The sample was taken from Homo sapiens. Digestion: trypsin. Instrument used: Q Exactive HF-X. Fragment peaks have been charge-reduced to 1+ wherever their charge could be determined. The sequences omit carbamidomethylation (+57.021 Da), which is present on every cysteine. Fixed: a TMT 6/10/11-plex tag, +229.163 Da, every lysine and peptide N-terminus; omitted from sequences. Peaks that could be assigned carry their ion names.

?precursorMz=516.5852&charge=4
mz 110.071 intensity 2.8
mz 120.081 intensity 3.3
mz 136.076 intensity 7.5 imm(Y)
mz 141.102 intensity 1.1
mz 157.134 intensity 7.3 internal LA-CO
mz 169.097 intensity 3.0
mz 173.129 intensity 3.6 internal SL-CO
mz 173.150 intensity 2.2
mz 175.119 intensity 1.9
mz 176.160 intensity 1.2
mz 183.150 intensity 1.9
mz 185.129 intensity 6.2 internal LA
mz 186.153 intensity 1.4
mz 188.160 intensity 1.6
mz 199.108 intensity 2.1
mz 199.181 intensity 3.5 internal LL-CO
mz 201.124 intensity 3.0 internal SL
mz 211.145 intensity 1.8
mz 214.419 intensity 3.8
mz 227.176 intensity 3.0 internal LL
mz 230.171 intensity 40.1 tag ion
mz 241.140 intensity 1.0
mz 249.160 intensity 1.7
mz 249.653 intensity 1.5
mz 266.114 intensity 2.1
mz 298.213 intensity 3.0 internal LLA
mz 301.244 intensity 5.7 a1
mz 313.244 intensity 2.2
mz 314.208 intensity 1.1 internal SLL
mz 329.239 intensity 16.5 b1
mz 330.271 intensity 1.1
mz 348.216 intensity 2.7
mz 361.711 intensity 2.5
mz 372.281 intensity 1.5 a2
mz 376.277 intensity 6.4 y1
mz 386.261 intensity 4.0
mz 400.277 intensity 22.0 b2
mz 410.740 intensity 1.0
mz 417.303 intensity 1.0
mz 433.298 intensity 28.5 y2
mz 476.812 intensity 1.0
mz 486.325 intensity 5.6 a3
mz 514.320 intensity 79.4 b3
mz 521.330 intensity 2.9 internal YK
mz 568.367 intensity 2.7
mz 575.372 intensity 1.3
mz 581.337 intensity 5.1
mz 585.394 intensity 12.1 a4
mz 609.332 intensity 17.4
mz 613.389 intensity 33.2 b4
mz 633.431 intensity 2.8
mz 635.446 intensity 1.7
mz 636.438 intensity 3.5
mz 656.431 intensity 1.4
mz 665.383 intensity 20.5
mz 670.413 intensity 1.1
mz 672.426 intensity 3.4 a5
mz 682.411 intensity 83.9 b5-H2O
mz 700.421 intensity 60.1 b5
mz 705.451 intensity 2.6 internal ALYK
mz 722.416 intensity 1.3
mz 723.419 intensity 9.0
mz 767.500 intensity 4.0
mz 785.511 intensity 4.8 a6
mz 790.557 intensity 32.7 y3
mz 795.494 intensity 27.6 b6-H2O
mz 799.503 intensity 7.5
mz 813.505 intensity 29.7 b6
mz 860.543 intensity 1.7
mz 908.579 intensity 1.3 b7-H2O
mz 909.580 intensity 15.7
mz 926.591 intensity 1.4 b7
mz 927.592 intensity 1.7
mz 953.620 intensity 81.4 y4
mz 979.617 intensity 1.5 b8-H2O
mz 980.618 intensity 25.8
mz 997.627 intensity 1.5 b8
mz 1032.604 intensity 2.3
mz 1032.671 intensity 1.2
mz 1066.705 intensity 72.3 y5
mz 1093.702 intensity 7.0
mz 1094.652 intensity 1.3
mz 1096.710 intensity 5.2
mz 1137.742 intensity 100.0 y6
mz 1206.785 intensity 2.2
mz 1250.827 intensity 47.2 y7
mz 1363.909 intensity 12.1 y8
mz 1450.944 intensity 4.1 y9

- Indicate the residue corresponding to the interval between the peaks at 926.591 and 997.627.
  Taking the difference yields 71.036, in agreement with alanine (A), residue mass 71.037.

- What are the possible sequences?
  VANVSLLALYKGK (near certain)

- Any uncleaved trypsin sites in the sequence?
  Yes, 1: after K11.

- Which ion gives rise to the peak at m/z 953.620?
  m/z 953.620: y4, the last 4 residues (YKGK), charge 1+.

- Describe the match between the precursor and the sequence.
  Referenced to the computed m/z of 516.5853, the error is -0.3 ppm.